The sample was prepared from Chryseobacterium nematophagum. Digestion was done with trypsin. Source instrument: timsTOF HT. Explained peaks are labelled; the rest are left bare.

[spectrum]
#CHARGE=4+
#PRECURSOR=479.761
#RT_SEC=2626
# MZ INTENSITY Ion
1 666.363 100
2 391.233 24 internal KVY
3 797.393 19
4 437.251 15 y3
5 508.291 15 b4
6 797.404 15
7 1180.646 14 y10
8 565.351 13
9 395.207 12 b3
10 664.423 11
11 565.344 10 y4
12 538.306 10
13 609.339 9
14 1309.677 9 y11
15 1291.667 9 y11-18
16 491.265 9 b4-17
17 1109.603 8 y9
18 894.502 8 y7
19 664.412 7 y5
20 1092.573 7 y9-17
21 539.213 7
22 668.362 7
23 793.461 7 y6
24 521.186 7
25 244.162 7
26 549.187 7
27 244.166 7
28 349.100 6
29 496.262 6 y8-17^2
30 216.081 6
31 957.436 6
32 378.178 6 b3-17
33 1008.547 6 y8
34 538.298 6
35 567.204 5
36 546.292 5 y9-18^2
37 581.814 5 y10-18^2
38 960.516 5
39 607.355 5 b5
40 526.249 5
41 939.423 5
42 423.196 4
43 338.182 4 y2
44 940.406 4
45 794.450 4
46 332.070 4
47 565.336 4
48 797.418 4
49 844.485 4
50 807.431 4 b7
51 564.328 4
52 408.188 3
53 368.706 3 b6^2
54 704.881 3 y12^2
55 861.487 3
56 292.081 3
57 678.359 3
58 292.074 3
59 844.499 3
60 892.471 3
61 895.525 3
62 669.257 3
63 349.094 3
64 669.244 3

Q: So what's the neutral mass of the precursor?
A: With 1.00728 as the proton mass, (m/z − 1.00728) × 4 = 1915.015 Da.

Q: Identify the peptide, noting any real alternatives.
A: KEHLVEATNTEVKVYR
Confidence: firm, 99%

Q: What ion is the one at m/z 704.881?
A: The peak at m/z 704.881 comes from y12^2, that is, the last 12 residues (VEATNTEVKVYR), charge 2+.

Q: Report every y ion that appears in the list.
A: y2, y3, y4, y5, y6, y7, y8, y9, y10, y11 and y12.

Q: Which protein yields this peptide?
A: T9SS C-terminal target domain-containing protein (D1631_04930, A0A3M7TCW8), residues 728 to 743; it is shared, with other genes numbering 1.

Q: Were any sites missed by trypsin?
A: Missed after K1 and K13; count 2.